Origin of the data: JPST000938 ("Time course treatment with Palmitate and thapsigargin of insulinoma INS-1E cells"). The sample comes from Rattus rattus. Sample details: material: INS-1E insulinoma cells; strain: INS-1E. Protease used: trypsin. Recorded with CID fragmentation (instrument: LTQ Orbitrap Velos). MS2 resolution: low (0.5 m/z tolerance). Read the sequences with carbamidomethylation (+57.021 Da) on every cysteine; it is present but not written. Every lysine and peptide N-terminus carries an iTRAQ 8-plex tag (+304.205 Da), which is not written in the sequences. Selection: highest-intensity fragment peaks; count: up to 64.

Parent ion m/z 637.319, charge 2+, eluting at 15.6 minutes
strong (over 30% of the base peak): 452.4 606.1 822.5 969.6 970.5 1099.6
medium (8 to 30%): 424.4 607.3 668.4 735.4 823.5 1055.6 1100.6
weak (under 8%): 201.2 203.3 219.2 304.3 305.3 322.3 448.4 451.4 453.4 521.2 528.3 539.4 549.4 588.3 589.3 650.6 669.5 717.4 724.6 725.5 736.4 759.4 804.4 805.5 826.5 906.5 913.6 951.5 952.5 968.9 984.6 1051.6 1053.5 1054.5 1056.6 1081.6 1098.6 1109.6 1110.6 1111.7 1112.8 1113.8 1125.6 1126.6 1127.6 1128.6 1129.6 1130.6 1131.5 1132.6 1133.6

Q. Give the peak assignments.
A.
| m/z | ion |
|---|---|
| 424.4 | a1 |
| 448.4 | y4 |
| 452.4 | b1 |
| 453.4 | b1 iso1 |
| 539.4 | b2 |
| 549.4 | y5 |
| 588.3 | y6-H2O |
| 589.3 | y6-NH3 |
| 668.4 | b3 |
| 669.5 | b3 iso1 |
| 717.4 | y7-H2O |
| 725.5 | b4 |
| 735.4 | y7 |
| 736.4 | y7 iso1 |
| 804.4 | y8-H2O |
| 822.5 | y8 |
| 823.5 | y8 iso1 |
| 826.5 | b5 |
| 913.6 | b6 |
| 984.6 | b7 |
| 1081.6 | b8-H2O |
| 1099.6 | b8 |
| 1100.6 | b8 iso1 |

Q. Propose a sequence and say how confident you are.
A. FSEGTSADR
Confidence: secure

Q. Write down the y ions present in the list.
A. y4, y5, y7 and y8.